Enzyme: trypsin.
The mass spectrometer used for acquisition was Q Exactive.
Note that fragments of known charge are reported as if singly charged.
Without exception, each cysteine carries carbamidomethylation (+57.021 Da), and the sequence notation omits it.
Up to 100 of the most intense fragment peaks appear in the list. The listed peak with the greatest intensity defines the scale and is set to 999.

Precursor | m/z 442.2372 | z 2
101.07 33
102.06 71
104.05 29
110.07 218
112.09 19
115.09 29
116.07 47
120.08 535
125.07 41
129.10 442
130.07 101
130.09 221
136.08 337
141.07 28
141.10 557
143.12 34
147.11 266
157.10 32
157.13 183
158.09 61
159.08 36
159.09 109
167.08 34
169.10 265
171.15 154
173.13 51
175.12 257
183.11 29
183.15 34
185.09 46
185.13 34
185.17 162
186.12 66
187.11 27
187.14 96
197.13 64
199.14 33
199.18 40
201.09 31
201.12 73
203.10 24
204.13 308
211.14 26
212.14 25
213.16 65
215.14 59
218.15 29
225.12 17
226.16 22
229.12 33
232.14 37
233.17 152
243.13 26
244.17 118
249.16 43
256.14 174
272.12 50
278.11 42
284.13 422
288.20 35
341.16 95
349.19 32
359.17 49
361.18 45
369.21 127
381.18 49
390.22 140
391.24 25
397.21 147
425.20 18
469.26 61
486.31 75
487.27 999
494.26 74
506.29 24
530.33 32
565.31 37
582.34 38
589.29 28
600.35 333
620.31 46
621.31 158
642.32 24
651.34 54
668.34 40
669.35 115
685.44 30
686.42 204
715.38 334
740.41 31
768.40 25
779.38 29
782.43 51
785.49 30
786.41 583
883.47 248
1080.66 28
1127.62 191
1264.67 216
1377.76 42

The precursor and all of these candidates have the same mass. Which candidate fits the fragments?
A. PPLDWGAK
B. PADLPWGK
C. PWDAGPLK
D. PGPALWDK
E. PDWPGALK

B
The matched b and y ions number 3 for A, 11 for B, 2 for C, 2 for D and 2 for E.

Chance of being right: 99%
Identified fragments:
129.10  y1-H2O
130.09  y1-NH3
141.10  a2
147.11  y1
159.09  Imm-W
169.10  b2
183.15  int(LP-CO)
186.12  y2-H2O
187.11  y2-NH3
201.12  int(DL-CO)
204.13  y2
211.14  int(LP)
229.12  int(DL)
284.13  b3
341.16  int(PWG)
349.19  y6-H2O²⁺
369.21  a4
390.22  y3
397.21  b4
487.27  y4
494.26  b5
600.35  y5
715.38  y6
768.40  y7-H2O
786.41  y7
883.47  prec